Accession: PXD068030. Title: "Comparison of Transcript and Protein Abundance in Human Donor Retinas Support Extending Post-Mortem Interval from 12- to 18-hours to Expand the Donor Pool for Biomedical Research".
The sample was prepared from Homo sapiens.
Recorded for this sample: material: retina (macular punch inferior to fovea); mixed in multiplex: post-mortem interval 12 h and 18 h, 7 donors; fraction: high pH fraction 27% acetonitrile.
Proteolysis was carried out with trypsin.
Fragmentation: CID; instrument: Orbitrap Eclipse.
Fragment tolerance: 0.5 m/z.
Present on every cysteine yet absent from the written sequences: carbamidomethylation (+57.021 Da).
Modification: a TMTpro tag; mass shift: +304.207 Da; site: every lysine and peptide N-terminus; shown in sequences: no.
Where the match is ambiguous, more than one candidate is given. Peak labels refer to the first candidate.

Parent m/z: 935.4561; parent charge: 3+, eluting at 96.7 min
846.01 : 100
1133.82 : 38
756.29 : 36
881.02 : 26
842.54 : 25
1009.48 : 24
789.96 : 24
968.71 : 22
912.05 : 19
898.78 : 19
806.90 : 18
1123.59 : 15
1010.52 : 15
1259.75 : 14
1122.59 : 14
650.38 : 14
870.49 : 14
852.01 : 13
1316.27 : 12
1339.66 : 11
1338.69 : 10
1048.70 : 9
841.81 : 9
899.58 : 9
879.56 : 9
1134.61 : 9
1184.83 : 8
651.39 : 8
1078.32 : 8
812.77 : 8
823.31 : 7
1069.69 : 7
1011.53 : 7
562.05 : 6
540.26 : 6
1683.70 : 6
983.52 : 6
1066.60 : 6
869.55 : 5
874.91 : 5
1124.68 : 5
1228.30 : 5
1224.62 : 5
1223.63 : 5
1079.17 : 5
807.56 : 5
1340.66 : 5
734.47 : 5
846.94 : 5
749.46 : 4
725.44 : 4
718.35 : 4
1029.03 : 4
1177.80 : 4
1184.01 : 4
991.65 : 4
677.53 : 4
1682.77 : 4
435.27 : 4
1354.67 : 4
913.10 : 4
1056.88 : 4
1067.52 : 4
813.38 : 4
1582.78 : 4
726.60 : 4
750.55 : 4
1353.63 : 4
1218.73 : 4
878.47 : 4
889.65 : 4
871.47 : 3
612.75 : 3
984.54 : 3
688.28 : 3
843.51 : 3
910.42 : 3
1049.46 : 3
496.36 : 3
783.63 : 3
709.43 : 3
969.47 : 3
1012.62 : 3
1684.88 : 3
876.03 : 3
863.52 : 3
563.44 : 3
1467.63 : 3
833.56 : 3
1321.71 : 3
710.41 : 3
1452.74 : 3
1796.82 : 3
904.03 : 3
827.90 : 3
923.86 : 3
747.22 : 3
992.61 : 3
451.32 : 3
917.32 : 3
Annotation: 435.27 is y3, 563.44 is y4, 650.38 is y5, 749.46 is y6, 878.47 is y7, 1122.59 is y9, 1223.63 is y10, 1338.69 is y11, 898.78 is y16^2, 1048.70 is y19^2, 709.43 is b3, 823.31 is b4, 910.42 is b5, 1009.48 is b6, 1066.60 is b7, 1353.63 is b10, 1682.77 is b13, 841.81 is b13^2, 1078.32 is b17^2, 1010.52 is b6+i, 1067.52 is b7+i, 1339.66 is y11+i
Potential peptides: {"MCINSVGN[+0.9840]GDIDTPFEVSQFLR": 0.80, "something else": 0.20}
Precursor neutral mass: 2803.346 Da